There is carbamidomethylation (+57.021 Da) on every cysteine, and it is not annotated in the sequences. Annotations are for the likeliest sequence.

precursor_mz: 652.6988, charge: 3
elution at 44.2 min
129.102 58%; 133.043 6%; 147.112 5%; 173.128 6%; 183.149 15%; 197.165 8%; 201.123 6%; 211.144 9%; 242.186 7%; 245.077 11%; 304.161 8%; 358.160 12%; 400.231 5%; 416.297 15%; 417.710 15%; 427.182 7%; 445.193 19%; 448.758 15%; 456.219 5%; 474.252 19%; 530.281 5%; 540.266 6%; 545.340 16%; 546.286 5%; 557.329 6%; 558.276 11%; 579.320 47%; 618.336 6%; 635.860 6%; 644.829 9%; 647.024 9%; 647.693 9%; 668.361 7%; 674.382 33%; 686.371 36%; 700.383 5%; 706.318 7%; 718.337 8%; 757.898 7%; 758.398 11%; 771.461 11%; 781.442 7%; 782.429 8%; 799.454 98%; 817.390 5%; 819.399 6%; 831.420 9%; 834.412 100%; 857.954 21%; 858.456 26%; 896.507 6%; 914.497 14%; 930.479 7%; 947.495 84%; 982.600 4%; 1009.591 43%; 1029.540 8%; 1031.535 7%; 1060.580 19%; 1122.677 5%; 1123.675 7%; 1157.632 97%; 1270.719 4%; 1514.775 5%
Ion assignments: 834.412 -> y6 | 799.454 -> b7 | 1157.632 -> y9 | 947.495 -> y7 | 129.102 -> y1-H2O | 579.320 -> y9^2 | 1009.591 -> b9 | 686.371 -> b6 | 674.382 -> y5 | 858.456 -> y14^2 M+1 | 857.954 -> y14^2 | 1060.580 -> y8 | 474.252 -> y7^2 | 445.193 -> internal SIDE | 545.340 -> y4 | 448.758 -> b8^2 | 417.710 -> y6^2 | 183.149 -> internal LP-CO | 416.297 -> y3 | 914.497 -> y15^2 | 358.160 -> internal IDE | 758.398 -> y12^2 M+1 | 771.461 -> a7 | 245.077 -> internal DE | 211.144 -> internal LP | 647.024 -> precursor-NH3^3 | 782.429 -> b7-NH3 | 781.442 -> b7-H2O | 668.361 -> b6-H2O | 242.186 -> b2 | 757.898 -> y12^2 | 930.479 -> y7-NH3 | 635.860 -> y10^2 | 557.329 -> b5 | 133.043 -> imm(C(cam)) | 173.128 -> internal LS-CO | 201.123 -> internal LS | 896.507 -> b8 | 400.231 -> b7^2 | 1514.775 -> y12 | 700.383 -> y11^2 | 817.390 -> y6-NH3 | 1122.677 -> b10 | 147.112 -> y1 | 1270.719 -> y10
Putative peptide: KLSIDELPILCEELRK
Conf.: 99%
Modified residues: only the fixed ones | Precursor error: -0.8 ppm | Intensity explained: 88% | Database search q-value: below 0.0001 | Protein match: 1-deoxy-D-xylulose-5-phosphate synthase (dxs, A0A2A6EHL3) | Location: 21-36 | Species: Prevotella intermedia | Order taken from the database: S3-I4, L14-R15

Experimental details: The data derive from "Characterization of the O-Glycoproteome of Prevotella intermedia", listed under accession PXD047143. This one is from Prevotella intermedia ATCC 25611 = DSM 20706. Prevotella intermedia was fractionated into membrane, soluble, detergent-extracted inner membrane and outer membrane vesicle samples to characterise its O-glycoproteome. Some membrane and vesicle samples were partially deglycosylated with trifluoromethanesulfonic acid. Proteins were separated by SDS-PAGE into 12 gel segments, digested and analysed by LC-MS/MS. Sample conditions: strain: ATCC 25611. Protein cleavage by trypsin. The spectra were recorded on Orbitrap Fusion Lumos.